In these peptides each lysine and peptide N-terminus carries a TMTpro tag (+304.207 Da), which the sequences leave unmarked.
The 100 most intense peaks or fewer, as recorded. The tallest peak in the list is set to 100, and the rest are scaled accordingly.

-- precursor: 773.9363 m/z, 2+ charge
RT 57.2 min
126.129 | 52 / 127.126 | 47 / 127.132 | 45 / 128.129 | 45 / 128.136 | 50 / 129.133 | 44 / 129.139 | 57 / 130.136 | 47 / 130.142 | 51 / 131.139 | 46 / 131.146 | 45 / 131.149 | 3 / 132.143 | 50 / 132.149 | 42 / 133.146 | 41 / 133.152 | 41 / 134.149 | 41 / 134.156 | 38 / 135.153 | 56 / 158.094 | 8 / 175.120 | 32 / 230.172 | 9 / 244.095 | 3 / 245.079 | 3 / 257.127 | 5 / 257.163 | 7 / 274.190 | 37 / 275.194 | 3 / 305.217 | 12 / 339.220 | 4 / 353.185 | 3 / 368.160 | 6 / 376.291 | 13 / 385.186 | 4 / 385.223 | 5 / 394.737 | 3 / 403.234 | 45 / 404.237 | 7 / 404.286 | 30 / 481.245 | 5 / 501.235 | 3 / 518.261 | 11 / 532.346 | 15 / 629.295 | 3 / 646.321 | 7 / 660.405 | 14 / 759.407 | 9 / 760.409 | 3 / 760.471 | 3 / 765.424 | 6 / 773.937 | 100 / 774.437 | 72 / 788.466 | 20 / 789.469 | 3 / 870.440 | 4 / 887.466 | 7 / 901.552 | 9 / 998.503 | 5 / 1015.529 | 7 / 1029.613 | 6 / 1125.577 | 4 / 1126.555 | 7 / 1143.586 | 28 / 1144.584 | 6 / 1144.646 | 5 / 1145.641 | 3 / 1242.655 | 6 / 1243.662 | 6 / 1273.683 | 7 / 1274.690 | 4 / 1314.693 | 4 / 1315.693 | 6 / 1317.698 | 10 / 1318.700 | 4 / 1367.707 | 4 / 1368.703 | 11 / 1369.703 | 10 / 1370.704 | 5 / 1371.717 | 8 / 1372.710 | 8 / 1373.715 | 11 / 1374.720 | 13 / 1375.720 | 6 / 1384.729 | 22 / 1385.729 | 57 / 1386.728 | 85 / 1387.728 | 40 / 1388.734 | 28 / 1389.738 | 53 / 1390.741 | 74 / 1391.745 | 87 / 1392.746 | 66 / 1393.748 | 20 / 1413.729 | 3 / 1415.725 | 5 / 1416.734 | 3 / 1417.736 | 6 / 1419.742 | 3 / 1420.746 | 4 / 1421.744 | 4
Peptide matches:
* VQQQLQDEVR, 0.99
PTMs: only the fixed ones; Molecular formula: C59[13C]7H112N18[15N]2O22; Calculated monoisotopic mass: 1545.8436 Da; Precursor error: +9.4 ppm; Intensity explained: 67%; Protein: Mitotic spindle assembly checkpoint protein MAD1 (Mad1l1, Q9WTX8); Position in protein: 365-374; Order taken from the database: none
Peak identities: 126.13 tag reporter | 127.13 tag reporter | 127.13 tag reporter | 128.13 tag reporter | 128.14 tag reporter | 129.13 tag reporter | 129.14 tag reporter | 130.14 tag reporter | 130.14 tag reporter | 131.14 tag reporter | 131.15 tag reporter | 131.15 tag reporter | 132.14 tag reporter | 132.15 tag reporter | 133.15 tag reporter | 133.15 tag reporter | 134.15 tag reporter | 134.16 tag reporter | 135.15 tag reporter | 158.09 y1-17 | 175.12 y1 | 257.16 y2-17 | 274.19 y2 | 275.19 y2 M+1 | 305.22 intact tag | 376.29 a1 | 385.19 int(QQQ) | 385.22 y3-18 | 403.23 y3 | 404.24 y3 M+1 | 404.29 b1 | 501.24 y4-17 | 518.26 y4 | 532.35 b2 | 629.30 y5-17 | 646.32 y5 | 660.41 b3 | 759.41 y6 | 760.41 y6 M+1 | 760.47 a4 | 765.42 parent-17(2+) | 773.94 parent(2+) | 774.44 parent(2+) M+1 | 788.47 b4 | 789.47 b4 M+1 | 870.44 y7-17 | 887.47 y7 | 901.55 b5 | 998.50 y8-17 | 1015.53 y8 | 1029.61 b6 | 1125.58 y9-18 | 1126.56 y9-17 | 1143.59 y9 | 1144.58 y9 M+1 | 1144.65 b7 | 1145.64 b7 M+1 | 1273.68 b8 | 1274.69 b8 M+1

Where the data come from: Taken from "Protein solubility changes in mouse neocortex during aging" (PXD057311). The sample was sourced from Mus musculus. For digestion, trypsin was used. Instrument used: Orbitrap Exploris 480. Fragmentation used: HCD.